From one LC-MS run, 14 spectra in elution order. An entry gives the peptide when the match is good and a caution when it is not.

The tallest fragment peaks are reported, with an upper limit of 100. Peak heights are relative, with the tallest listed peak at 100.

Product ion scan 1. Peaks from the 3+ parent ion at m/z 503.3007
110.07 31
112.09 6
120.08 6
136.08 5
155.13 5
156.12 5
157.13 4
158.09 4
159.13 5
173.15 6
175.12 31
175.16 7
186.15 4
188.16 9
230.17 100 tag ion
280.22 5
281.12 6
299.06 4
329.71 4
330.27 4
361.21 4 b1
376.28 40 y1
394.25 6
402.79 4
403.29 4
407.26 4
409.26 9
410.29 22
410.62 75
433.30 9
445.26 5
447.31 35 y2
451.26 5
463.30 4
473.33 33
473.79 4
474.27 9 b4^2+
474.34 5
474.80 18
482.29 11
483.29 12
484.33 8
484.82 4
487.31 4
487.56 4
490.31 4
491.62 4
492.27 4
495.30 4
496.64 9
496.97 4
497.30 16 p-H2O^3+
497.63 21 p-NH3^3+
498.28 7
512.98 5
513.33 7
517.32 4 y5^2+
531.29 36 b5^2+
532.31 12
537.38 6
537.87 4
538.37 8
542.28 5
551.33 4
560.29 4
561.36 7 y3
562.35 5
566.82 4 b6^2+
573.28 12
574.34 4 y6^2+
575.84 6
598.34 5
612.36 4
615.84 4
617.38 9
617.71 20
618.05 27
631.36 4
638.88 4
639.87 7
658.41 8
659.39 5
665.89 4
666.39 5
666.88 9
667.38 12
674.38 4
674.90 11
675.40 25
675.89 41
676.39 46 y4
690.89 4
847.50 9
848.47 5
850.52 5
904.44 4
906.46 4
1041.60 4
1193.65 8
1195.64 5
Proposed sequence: [TMT6plex]-MNK[TMT6plex]N[Deamidated]NAK[TMT6plex] - uncertain, 50% or [TMT6plex]-MN[Deamidated]K[TMT6plex]NNAK[TMT6plex] - outside chance, 35% or [TMT6plex]-MNK[TMT6plex]NN[Deamidated]AK[TMT6plex] - outside chance, 10%
The fragments leave the site open.
Measured neutral mass: 1506.880 Da

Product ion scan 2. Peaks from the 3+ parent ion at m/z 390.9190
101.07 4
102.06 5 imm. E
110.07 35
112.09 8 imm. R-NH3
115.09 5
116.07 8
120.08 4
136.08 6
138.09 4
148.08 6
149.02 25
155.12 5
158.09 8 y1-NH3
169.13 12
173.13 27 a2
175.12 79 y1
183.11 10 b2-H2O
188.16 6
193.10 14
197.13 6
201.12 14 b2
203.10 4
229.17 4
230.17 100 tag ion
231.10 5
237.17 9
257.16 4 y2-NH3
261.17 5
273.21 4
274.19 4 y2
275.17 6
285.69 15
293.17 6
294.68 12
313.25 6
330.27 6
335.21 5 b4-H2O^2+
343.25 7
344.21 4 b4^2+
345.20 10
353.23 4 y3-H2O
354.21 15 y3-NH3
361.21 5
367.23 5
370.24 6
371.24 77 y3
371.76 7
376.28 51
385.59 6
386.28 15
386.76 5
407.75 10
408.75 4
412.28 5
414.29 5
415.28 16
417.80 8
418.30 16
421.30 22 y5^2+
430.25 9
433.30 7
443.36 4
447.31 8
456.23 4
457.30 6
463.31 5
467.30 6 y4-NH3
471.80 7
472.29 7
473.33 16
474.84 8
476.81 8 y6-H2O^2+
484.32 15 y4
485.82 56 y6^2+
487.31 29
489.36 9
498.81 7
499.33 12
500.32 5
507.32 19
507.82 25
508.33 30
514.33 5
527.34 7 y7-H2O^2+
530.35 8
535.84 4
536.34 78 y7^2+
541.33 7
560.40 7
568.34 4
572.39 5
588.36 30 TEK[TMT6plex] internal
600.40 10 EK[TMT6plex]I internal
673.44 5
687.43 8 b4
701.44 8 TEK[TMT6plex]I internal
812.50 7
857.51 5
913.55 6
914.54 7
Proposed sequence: VTEK[TMT6plex]IPVR - secure, 99%
Intensity explained: 47%
Measured neutral mass: 1169.735 Da
Stretches of unproven order: none

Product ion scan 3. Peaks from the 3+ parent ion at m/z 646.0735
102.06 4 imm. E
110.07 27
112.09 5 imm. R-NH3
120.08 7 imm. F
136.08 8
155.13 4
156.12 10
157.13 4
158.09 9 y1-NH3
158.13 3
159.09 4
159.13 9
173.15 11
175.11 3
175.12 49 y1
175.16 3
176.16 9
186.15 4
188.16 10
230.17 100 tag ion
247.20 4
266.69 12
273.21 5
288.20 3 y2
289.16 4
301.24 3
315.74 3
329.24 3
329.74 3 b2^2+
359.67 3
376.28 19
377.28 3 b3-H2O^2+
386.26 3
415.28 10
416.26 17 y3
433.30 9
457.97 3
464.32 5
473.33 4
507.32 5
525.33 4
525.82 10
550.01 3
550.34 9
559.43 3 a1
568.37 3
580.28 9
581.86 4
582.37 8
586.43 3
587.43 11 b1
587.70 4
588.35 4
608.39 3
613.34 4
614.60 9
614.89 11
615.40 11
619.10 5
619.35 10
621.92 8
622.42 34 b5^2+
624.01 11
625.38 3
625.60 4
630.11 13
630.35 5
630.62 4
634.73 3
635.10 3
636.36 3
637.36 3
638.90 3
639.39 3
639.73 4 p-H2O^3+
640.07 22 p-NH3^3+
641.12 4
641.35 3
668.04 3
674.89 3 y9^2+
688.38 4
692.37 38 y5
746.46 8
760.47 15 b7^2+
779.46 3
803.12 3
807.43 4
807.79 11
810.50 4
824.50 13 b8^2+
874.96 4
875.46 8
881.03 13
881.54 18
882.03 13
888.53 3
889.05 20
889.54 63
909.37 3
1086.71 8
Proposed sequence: [TMT6plex]-K[TMT6plex]ALK[TMT6plex]DFEQLR at M+1 - secure, 98%
Intensity explained: 37%
Measured neutral mass: 1935.199 Da (M+1 peak)
Stretches of unproven order: L3-D5, F6-E7

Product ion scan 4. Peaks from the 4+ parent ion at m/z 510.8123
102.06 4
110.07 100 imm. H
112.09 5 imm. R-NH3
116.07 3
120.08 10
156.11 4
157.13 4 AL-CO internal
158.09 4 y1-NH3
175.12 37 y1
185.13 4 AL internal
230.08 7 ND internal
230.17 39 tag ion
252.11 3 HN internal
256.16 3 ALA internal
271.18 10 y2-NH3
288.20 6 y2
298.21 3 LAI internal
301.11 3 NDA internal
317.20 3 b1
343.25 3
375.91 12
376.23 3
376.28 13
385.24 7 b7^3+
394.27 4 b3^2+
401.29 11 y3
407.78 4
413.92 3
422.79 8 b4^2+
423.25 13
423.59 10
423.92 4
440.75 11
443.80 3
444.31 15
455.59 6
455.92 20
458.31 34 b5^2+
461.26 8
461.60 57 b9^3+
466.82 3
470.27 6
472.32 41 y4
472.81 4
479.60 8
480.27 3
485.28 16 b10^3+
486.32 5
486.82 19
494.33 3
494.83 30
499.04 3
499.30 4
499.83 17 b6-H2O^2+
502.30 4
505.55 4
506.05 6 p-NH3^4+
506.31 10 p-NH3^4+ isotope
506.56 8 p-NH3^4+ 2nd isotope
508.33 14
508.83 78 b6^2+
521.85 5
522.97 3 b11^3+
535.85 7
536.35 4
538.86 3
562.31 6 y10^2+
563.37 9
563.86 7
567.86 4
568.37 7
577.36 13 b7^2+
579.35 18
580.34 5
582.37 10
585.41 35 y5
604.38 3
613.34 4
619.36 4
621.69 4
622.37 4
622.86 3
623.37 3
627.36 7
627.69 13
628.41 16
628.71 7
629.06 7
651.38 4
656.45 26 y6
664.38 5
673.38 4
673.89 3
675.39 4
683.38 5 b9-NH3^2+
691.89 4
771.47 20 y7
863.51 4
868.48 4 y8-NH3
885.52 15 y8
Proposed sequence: [TMT6plex]-SLK[TMT6plex]GATHNDALAILR at M+2 - secure, 99%
Intensity explained: 60%
Measured neutral mass: 2039.220 Da (M+2 peak)
Stretches of unproven order: L2-K3

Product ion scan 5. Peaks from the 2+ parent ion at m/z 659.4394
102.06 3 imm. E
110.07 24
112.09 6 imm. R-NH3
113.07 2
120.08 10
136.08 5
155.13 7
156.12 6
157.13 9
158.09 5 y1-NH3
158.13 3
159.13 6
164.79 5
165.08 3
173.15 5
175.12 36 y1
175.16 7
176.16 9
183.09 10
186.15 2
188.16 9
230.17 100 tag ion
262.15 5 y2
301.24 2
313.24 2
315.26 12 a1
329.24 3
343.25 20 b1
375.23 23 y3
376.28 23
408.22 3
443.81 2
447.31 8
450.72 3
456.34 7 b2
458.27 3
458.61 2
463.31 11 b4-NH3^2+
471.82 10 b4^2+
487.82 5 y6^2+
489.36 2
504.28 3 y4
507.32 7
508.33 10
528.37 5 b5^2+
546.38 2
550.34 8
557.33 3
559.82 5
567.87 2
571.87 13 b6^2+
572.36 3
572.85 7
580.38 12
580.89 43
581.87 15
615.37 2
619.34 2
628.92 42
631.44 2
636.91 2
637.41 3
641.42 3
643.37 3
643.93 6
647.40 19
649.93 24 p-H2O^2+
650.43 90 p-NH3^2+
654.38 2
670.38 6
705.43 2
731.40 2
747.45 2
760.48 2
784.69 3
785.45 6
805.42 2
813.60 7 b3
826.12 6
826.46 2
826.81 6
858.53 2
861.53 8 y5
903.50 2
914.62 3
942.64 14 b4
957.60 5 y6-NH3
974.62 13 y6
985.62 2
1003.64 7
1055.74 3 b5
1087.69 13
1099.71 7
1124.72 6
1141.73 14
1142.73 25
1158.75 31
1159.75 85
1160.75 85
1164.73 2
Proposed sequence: [TMT6plex]-LLK[TMT6plex]ELSR at M+1 - probable, 90%
Intensity explained: 38%
Measured neutral mass: 1316.864 Da (M+1 peak)
Stretches of unproven order: none

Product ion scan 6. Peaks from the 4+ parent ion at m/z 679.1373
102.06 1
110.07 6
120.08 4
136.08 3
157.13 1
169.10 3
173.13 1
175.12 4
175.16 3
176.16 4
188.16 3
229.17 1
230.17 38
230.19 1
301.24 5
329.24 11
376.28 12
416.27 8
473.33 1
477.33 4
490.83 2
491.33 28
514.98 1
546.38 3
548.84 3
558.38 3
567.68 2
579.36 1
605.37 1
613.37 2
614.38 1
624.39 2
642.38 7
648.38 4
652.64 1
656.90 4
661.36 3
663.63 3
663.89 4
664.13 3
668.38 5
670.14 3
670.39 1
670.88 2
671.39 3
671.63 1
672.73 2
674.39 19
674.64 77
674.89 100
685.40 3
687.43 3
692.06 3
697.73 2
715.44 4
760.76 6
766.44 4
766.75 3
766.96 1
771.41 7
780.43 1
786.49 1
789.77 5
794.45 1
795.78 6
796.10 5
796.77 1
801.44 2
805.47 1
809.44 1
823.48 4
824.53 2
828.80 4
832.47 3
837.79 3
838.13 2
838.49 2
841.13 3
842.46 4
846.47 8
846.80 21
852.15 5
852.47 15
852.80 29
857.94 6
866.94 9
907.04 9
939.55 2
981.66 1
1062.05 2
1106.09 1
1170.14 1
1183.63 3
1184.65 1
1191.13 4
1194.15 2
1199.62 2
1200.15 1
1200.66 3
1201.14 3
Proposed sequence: unidentified
Measured neutral mass: 2712.520 Da

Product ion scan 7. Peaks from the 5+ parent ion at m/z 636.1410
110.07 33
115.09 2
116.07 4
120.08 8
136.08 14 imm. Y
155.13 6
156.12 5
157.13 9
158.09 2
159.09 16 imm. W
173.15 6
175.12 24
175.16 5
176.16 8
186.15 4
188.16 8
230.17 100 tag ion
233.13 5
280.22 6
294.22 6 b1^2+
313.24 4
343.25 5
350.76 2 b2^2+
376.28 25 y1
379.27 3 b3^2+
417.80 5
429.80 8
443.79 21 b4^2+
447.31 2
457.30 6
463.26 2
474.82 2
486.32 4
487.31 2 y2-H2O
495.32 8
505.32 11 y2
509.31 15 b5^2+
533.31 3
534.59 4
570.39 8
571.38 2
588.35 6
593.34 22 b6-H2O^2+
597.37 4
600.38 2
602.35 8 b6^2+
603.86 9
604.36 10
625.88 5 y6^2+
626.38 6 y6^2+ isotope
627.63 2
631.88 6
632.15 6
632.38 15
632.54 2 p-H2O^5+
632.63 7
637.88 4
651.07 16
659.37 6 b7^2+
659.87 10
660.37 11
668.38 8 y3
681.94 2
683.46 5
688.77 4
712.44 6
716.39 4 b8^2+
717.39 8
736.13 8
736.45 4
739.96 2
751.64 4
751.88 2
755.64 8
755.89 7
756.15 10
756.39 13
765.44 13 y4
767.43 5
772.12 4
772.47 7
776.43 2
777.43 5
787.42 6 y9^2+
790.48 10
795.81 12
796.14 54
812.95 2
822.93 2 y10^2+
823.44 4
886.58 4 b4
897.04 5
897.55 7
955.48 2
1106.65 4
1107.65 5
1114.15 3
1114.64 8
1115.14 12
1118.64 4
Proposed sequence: [TMT6plex]-K[TMT6plex]LGEMWNNTAADDK[TMT6plex]QPYEK[TMT6plex], carrying a sodium ion in place of a proton (+21.982 Da) at an undetermined site - probable, 90%
Measured neutral mass: 3175.669 Da

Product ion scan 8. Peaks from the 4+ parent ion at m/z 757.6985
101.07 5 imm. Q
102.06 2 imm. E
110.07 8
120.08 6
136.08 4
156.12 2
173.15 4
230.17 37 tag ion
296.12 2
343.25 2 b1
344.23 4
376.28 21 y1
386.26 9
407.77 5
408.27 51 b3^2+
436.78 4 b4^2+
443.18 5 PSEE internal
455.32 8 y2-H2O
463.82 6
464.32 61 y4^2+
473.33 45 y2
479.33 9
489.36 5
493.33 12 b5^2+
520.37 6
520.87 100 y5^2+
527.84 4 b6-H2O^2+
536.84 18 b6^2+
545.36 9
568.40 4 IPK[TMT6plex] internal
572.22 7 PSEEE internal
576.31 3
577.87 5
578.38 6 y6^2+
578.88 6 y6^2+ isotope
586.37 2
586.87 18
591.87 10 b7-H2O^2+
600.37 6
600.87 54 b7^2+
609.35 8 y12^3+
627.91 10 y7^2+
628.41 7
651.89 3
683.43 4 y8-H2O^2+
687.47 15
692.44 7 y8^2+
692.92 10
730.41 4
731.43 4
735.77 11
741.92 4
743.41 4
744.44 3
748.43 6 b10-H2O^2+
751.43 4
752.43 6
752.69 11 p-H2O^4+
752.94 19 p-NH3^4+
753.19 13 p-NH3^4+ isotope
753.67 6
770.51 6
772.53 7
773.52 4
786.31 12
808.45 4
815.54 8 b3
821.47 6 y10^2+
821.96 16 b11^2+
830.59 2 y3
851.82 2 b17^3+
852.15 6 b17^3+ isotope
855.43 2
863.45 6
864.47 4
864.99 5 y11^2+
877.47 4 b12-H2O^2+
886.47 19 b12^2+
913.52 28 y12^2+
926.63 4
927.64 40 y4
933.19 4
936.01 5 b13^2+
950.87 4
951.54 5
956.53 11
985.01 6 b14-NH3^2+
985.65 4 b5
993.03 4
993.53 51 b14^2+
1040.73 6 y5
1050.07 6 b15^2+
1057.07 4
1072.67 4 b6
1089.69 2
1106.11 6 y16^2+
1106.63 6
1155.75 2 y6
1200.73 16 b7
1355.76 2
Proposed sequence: [TMT6plex]-LK[TMT6plex]N[Deamidated]GLSQPSEEEVDIPK[TMT6plex]PK[TMT6plex] at M+2 - probable, 90%
Intensity explained: 73%
Measured neutral mass: 3026.765 Da (M+2 peak)
Stretches of unproven order: K2-N3

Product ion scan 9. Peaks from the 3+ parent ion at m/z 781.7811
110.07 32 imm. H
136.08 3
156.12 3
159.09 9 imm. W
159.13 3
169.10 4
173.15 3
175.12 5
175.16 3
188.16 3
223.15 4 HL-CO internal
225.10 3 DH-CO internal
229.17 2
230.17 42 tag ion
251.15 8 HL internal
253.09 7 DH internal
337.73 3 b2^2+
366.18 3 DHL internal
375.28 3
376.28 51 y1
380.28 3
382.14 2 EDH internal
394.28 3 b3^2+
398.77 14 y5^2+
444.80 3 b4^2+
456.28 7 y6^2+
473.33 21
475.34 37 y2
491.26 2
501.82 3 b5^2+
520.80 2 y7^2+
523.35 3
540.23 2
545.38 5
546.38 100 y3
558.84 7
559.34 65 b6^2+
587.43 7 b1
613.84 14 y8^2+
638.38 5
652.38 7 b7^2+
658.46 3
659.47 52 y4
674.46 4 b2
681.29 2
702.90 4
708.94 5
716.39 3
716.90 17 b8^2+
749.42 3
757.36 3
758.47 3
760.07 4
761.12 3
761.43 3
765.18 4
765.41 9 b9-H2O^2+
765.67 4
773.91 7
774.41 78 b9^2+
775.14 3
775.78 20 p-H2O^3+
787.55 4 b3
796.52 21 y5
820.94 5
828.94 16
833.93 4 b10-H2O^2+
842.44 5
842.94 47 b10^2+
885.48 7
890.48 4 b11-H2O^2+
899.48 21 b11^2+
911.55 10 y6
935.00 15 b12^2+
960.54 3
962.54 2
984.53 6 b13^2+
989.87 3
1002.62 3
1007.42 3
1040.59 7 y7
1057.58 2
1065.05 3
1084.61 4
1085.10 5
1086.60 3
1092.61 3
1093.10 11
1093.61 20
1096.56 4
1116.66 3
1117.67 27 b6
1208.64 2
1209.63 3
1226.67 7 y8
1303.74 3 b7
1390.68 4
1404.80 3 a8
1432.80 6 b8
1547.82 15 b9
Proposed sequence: [TMT6plex]-K[TMT6plex]SLTNDWEDHLAVK[TMT6plex] - secure, 99%
Intensity explained: 77%
Measured neutral mass: 2342.321 Da
Stretches of unproven order: none

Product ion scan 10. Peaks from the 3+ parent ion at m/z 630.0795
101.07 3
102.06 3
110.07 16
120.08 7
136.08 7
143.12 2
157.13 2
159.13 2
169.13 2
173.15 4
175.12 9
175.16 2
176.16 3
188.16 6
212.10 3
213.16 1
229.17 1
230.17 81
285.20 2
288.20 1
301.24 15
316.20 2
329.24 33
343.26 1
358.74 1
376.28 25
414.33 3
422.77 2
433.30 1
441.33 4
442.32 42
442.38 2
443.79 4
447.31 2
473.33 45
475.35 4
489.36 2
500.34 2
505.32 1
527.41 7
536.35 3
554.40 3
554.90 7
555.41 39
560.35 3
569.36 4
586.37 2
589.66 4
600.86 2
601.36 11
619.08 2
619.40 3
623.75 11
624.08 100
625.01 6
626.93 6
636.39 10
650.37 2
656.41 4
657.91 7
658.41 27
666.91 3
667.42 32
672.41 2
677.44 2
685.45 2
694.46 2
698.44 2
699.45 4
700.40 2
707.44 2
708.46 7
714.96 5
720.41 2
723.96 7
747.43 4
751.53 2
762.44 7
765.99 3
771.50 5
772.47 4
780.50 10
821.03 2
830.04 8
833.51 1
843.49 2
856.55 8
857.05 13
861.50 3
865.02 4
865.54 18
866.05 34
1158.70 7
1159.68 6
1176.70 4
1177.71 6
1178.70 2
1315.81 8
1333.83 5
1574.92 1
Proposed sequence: unknown
Measured neutral mass: 1887.217 Da

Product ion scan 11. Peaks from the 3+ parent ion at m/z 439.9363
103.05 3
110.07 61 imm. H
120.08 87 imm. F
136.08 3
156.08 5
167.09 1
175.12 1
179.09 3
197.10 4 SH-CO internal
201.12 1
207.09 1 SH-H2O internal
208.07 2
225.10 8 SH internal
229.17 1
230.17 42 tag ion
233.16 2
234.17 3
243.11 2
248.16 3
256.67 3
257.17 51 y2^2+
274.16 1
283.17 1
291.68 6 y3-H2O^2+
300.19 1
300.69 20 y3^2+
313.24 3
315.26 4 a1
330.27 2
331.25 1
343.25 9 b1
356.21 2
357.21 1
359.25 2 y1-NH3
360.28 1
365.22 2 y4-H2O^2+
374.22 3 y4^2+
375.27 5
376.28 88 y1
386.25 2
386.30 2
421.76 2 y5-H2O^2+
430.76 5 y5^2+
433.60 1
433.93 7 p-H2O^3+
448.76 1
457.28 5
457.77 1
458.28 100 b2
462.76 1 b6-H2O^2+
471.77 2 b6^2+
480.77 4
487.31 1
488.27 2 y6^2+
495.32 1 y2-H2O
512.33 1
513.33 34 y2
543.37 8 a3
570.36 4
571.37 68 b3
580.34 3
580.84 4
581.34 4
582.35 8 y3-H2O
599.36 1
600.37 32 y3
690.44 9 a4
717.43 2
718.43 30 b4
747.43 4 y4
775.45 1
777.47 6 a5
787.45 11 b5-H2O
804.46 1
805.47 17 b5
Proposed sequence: [TMT6plex]-LDLFSHK[TMT6plex] - secure, 99%
Intensity explained: 89%
Measured neutral mass: 1316.787 Da
Stretches of unproven order: none

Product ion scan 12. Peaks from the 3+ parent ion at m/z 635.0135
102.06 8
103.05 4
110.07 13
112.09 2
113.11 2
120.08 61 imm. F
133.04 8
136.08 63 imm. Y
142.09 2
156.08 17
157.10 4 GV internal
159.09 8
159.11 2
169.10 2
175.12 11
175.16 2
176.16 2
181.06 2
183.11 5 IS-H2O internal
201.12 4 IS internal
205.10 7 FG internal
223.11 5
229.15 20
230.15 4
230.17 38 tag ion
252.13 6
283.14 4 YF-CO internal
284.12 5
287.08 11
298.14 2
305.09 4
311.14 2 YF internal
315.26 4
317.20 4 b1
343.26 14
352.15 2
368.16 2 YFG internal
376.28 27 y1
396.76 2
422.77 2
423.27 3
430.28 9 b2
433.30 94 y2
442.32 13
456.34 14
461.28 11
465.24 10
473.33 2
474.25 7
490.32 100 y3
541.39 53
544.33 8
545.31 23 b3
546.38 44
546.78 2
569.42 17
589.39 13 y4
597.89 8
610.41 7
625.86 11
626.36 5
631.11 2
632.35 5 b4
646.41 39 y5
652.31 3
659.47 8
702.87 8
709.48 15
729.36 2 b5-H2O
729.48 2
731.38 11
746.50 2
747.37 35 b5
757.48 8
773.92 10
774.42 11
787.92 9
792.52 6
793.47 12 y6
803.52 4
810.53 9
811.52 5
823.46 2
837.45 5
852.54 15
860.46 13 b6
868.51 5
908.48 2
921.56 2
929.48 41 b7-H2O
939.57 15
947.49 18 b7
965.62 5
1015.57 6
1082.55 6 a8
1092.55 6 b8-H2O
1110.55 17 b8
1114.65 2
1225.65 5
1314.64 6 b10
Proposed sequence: [TMT6plex]-SLN[Deamidated]SDISYFGVGGK[TMT6plex] - secure, 98%
Intensity explained: 54%
Measured neutral mass: 1902.019 Da
Stretches of unproven order: none

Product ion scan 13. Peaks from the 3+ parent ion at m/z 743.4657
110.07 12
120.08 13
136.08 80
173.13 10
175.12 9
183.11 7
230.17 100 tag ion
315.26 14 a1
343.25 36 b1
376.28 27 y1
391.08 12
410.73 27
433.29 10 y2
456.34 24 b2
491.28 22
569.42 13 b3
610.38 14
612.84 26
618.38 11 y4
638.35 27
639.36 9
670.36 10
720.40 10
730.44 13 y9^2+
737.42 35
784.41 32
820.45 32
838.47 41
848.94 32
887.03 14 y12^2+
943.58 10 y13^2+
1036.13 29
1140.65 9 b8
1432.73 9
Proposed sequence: [TMT6plex]-ILLAELEQ[Deamidated]LK[TMT6plex]GQGK[TMT6plex] - probable, 90%
Intensity explained: 36%
Measured neutral mass: 2227.375 Da
Stretches of unproven order: A4-E5, L6-Q8, L9-K10, G11-Q12

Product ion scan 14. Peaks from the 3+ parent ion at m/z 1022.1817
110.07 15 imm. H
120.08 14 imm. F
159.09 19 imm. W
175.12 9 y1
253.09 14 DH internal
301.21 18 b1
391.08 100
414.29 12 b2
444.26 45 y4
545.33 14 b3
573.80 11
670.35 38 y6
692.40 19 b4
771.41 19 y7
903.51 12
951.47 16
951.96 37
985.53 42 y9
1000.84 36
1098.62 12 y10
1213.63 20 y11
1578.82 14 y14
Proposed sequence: [TMT6plex]-ALMFM[Oxidation]QWGQFLDHDITLTPEPATR at M+1 - probable, 90% or [TMT6plex]-ALMFMQW[Oxidation]GQFLDHDITLTPEPATR at M+1 - outside chance, 5%
The fragments leave the site open.
Intensity explained: 60%
Measured neutral mass: 3063.523 Da (M+1 peak)
Stretches of unproven order: M5-F10, L11-H13, T16-L17, P19-E20, P21-T23

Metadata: The sample material stems from Mus musculus. FACS-sorted Lin- Sca1- Kit+ cells; RIPA lysis, methanol-chloroform precipitation, TCEP/iodoacetamide, trypsin; TMT 6-plex labelling, offline C18 reversed-phase fractionation into 10 pools; nanoLC C18, Q Exactive Plus, top-20 DDA HCD. Enzyme: trypsin.